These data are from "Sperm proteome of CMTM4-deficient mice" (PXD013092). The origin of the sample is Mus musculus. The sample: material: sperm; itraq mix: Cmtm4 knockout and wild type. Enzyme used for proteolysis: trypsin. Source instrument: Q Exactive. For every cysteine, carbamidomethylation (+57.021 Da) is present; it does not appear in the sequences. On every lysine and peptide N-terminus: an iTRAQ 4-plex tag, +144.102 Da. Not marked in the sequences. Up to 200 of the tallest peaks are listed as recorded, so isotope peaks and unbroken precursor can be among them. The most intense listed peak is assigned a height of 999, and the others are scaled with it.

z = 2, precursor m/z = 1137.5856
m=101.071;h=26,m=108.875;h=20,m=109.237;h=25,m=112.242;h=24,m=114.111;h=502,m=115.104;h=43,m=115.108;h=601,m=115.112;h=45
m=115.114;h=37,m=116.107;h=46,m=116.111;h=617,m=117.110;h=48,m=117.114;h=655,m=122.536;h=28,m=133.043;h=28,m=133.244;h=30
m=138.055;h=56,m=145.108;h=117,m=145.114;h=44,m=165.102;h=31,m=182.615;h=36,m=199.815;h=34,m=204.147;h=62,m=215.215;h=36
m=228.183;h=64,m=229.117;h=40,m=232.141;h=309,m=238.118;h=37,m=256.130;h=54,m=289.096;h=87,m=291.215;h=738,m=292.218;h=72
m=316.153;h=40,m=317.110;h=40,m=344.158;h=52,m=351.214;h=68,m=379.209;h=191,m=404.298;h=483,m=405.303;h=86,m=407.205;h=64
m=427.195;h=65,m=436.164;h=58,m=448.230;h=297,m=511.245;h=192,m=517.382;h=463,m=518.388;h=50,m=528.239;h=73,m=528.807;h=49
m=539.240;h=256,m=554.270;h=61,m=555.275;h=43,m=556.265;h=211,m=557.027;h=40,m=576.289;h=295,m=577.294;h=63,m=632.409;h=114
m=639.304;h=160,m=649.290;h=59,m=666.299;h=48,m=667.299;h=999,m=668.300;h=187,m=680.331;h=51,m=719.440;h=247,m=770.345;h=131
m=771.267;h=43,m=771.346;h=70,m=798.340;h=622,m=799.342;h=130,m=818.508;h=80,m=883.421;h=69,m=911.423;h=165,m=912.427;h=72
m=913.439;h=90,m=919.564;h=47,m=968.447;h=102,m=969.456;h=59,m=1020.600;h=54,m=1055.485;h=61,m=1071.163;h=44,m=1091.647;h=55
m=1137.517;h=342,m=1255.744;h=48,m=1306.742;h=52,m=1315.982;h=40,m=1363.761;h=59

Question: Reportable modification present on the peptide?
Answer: No, none.

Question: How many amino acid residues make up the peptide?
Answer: Length: 18 residues.

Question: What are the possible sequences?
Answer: SFCQMLGSQATTVSDILK
Reliability: near certain

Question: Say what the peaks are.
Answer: 291.215 is y1+, 404.298 is y2+, 517.382 is y3+, 632.409 is y4+, 719.440 is y5+, 818.508 is y6+, 919.564 is y7+, 1020.600 is y8+, 1091.647 is y9+, 1306.742 is y11+, 1363.761 is y12+, 232.141 is b1+, 379.209 is b2+, 539.240 is b3+, 667.299 is b4+, 798.340 is b5+, 911.423 is b6+, 968.447 is b7+, 1055.485 is b8+, 649.290 is b4-H2O+, 204.147 is a1+, 351.214 is a2+, 511.245 is a3+, 639.304 is a4+, 770.345 is a5+, 229.117 is internal-DI, 289.096 is internal-CQ, 344.158 is internal-GSQA, 436.164 is internal-FCQ, 101.071 is immonium Q, 133.043 is immonium C(cam), 145.108 is whole tag, 114.111 is tag reporter, 115.104 is tag reporter, 115.108 is tag reporter, 115.112 is tag reporter, 115.114 is tag reporter, 116.107 is tag reporter, 116.111 is tag reporter, 117.110 is tag reporter, 117.114 is tag reporter, 292.218 is y1+ 13C, 405.303 is y2+ 13C, 518.388 is y3+ 13C, 668.300 is b4+ 13C, 771.346 is a5+ 13C, 799.342 is b5+ 13C, 912.427 is b6+ 13C, 969.456 is b7+ 13C

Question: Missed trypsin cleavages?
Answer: Zero missed sites.